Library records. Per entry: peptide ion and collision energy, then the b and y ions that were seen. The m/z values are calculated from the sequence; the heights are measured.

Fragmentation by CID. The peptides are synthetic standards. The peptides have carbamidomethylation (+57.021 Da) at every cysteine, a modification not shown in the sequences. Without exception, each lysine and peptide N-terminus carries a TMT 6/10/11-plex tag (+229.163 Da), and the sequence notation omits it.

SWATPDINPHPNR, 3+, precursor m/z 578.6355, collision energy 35
175.119(4.00) y_1+,
262.140(14.00) y_4++,
289.162(2.00) y_2+,
310.667(54.00) y_5++,
317.202(2.00) b_1+,
367.688(13.00) y_6++,
386.215(72.02) y_3+,
424.230(54.98) y_7++,
481.744(7.00) y_8++,
503.282(10.00) b_2+,
523.274(14.00) y_4+,
530.270(54.98) y_9++,
574.319(3.00) b_3+,
580.794(1.00) y_10++,
616.313(3.00) y_11++,
620.326(100.00) y_5+,
674.846(18.99) b_10++,
675.366(91.02) b_4+,
709.352(3.00) y_12++,
723.372(3.00) b_11++,
734.369(29.00) y_6+,
772.419(1.00) b_5+,
780.394(11.00) b_12++,
847.453(3.00) y_7+,
887.446(56.98) b_6+,
962.480(2.00) y_8+,
1000.530(14.00) b_7+,
1059.533(6.00) y_9+,
1114.573(21.00) b_8+

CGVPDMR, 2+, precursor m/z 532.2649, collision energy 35
175.119(3.00) y_1+,
306.159(85.01) y_2+,
390.201(1.00) b_1+,
447.222(1.00) b_2+,
518.239(2.00) y_4+,
546.291(9.00) b_3+,
674.329(1.00) y_6+,
758.370(100.00) b_5+,
889.411(1.00) b_6+

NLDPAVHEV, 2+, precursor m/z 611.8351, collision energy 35
384.188(23.00) y_3+,
457.297(2.00) b_2+,
483.256(3.00) y_4+,
488.774(49.00) b_7++,
553.296(87.99) b_8++,
572.324(100.00) b_3+,
651.346(68.02) y_6+,
740.414(11.00) b_5+,
839.482(58.01) b_6+,
976.541(3.00) b_7+

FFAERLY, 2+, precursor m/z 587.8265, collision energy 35
182.081(3.57) y_1+,
295.165(3.57) y_2+,
377.239(16.66) b_1+,
440.748(100.00) b_5++,
451.266(30.96) y_3+,
497.290(21.42) b_6++,
524.307(19.04) b_2+,
580.309(2.38) y_4+,
595.344(23.80) b_3+,
651.346(10.71) y_5+,
724.387(44.04) b_4+,
798.414(29.76) y_6+

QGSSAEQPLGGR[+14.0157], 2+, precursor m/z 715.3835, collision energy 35
246.156(1.00) y_2+,
303.178(4.00) y_3+,
358.229(28.00) b_1+,
415.250(13.00) b_2+,
416.262(5.00) y_4+,
421.230(2.00) y_8++,
464.746(3.00) y_9++,
502.282(18.01) b_3+,
513.314(38.99) y_5+,
589.314(17.00) b_4+,
641.373(54.98) y_6+,
660.351(27.00) b_5+,
770.416(10.00) y_7+,
789.394(73.00) b_6+,
841.453(14.00) y_8+,
917.453(100.00) b_7+,
928.485(18.01) y_9+,
1014.505(2.00) b_8+,
1015.517(11.00) y_10+,
1072.538(56.98) y_11+,
1127.589(12.00) b_9+,
1184.611(15.00) b_10+,
1241.632(18.99) b_11+